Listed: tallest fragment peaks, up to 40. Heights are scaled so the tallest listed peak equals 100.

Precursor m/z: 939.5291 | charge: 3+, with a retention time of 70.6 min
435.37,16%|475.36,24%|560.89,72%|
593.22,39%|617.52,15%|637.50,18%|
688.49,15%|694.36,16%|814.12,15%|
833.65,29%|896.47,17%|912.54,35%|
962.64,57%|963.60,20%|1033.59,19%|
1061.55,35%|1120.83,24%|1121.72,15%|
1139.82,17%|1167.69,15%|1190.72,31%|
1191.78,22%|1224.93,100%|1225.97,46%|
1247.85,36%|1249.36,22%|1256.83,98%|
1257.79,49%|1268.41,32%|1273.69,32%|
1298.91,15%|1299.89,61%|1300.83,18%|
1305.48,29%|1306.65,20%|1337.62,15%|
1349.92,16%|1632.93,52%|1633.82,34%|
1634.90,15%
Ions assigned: [(1299.89, "y8"), (962.64, "b6"), (1632.93, "b12"), (593.22, "y7²⁺"), (1061.55, "b7"), (1633.82, "b12+i"), (1190.72, "b8"), (833.65, "b5"), (475.36, "b2"), (963.60, "b6+i"), (637.50, "b9-H2O²⁺"), (1300.83, "y8+i"), (435.37, "y3"), (688.49, "b4-NH3"), (814.12, "y11²⁺"), (1167.69, "y7-NH3")]
Suggested sequence: (+304.21)-GLTEQEVETILDK(+304.21)AM(+15.99)VLFR (high, 99%)
Molecular formula: C111[13C]14H210N30[15N]2O38S; Precursor mass error: +1.4 ppm; Share of listed intensity explained: 38%; Cleavages seen: 8 of 18; Protein: Cullin-3 (Cul3, B5DF89); Measured neutral mass: 2815.565 Da; Order taken from the database: G1-L2, T3-Q5, T9-L11, K13-V16, L17-R19

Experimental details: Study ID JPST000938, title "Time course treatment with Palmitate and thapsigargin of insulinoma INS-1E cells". The sample was prepared from Rattus rattus. Experimental condition: material: INS-1E insulinoma cells; strain: INS-1E. The digesting enzyme was trypsin. The fragmentation method was CID, and the measurements were made on LTQ Orbitrap Velos. Expect fragment mass errors of up to 0.5 m/z.